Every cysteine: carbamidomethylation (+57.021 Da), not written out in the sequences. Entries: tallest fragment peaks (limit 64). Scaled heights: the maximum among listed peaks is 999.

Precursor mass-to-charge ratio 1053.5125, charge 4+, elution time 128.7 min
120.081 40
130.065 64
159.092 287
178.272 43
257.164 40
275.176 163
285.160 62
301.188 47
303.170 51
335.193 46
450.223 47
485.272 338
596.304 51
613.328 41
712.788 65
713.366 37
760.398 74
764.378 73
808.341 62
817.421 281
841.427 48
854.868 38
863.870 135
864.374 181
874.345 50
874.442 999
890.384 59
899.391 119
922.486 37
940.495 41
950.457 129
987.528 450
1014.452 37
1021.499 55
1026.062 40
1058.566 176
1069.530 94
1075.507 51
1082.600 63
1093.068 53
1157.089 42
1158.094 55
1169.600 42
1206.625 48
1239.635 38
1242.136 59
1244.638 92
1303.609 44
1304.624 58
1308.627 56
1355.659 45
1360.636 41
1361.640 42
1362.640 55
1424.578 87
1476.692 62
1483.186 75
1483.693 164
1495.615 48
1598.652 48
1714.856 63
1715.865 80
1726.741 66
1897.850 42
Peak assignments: 301.188 y3; 485.272 y5; 613.328 y6; 760.398 y7; 817.421 y8; 874.442 y9; 987.528 y10; 1058.566 y11; 1244.638 y12; 1714.856 y16; 1157.089 y21++; 1206.625 y22++; 1242.136 y23++; 1014.452 b18++; 1075.507 b28+++; 1355.659 b37+++; 596.304 y6-NH3; 120.081 imm F; 159.092 imm W; 1715.865 y16 13C
Shortlist: {"(+26.02)-LFPVCHDSDESDTAKAVEVQNKPMIEWALGGFQPSGPK": 0.35}

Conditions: The sample originates from Homo sapiens. Conditions of this sample: material: recombinant DNMT3A1 (1-427) in complex with H3Kc36me2 nucleosomes; treatment: EDC/sulfo-NHS cross-linking; extract: gel bands above DNMT3A1 1-427, tryptic digest. The proteins underwent trypsin digestion. Acquired on Orbitrap Fusion Lumos.